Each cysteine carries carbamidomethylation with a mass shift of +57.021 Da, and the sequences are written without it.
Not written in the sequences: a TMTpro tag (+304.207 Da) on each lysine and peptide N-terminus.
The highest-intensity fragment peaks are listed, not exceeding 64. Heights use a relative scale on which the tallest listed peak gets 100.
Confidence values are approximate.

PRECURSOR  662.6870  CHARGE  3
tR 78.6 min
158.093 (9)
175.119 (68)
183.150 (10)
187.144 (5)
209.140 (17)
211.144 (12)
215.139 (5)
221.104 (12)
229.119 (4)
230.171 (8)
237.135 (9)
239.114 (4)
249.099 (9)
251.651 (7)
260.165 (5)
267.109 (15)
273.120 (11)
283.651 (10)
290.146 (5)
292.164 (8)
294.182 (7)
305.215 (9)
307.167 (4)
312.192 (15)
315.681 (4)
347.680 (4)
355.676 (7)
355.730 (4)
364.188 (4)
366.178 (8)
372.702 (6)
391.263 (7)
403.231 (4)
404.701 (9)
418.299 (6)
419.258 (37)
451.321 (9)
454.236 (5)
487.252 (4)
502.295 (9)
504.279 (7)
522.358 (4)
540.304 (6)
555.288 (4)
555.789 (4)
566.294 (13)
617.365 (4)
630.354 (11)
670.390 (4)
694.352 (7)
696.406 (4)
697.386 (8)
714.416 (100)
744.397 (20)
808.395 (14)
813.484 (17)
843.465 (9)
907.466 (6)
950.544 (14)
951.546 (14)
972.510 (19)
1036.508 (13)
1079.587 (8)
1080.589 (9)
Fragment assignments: 175.119 y1 +R; 290.146 y2 +D; 403.231 y3 +L; 504.279 y4 +T; 617.365 y5 +L; 714.416 y6 +P; 813.484 y7 +V; 950.544 y8 +H; 1079.587 y9 +E; 419.258 b1 +N; 566.294 b2 +M[+15.9949]; 694.352 b3 +Q; 808.395 b4 +N; 907.466 b5 +V; 1036.508 b6 +E; 158.093 y1-17; 273.120 y2-17; 487.252 y4-17; 696.406 y6-18; 697.386 y6-17; 502.295 b2-64; 630.354 b3-64; 744.397 b4-64; 843.465 b5-64; 972.510 b6-64; 391.263 a1; 183.150 int. PL-28; 187.144 int. LT-28; 209.140 int. HV-28; 211.144 int. PL; 215.139 int. LT; 229.119 int. VE; 237.135 int. HV; 239.114 int. EH-28; 249.099 int. EH-18; 267.109 int. EH; 294.182 int. PLT-18; 312.192 int. PLT; 366.178 int. VEH; 540.304 int. PLTLD; 305.215 cleaved tag; 951.546 y8+i; 1080.589 y9+i
Best candidate: NM[+15.9949]QNVEHVPLTLDR
Confidence in the match: 0.99
Precursor error: +3.4 ppm | Matched intensity: 82% | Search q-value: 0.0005 | Protein: Proteasome subunit beta type-1 (Psmb1, P18421) | Protein positions: 184-197 | Taxon: Rattus norvegicus | Neutral mass: 1985.039 Da | Residues whose order the peaks leave open: none

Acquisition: The sample was sourced from Rattus norvegicus. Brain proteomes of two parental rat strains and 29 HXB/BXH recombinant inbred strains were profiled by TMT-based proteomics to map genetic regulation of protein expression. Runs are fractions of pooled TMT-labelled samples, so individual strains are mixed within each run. The sample: material: whole brain. Digestion enzyme: trypsin. Fragmentation by HCD; spectra measured on Orbitrap Fusion.